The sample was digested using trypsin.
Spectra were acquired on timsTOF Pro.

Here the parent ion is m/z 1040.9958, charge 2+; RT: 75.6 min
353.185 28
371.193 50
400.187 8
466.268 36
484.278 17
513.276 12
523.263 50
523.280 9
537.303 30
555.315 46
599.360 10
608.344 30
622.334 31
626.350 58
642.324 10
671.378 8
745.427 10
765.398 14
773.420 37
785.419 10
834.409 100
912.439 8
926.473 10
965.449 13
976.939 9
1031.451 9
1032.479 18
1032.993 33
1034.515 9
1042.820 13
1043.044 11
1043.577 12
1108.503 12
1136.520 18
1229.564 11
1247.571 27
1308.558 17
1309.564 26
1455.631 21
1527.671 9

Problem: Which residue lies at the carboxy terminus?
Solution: R, that is, arginine.

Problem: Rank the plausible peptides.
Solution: EQLLAAFGDGNMPDVGYQR (prob. 99%)

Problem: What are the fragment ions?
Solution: y(4) (523.263), y(5) (622.334), y(7) (834.409), y(8) (965.449), y(10) (1136.520), y(12) (1308.558), y(13) (1455.631), y(17) 2+ (912.439), b(3) (371.193), b(4) (484.278), b(5) (555.315), b(6) (626.350), b(7) (773.420), b(12) (1247.571), b(3)-H2O (353.185), b(4)-H2O (466.268), b(5)-H2O (537.303), b(6)-H2O (608.344), b(12)-H2O (1229.564), a(7) (745.427), prec-NH3 2+ (1032.479), y(12) isotope (1309.564)

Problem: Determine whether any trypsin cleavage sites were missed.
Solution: None were missed.

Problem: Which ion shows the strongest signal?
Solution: You are looking at y(7) at m/z 834.409, which corresponds to the last 7 residues (PDVGYQR), charge 1+.

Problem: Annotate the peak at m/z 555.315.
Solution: The ion at m/z 555.315 is b(5), corresponding to the first 5 residues (EQLLA), charge 1+.

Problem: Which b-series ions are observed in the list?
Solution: b3, b4, b5, b6, b7 and b12.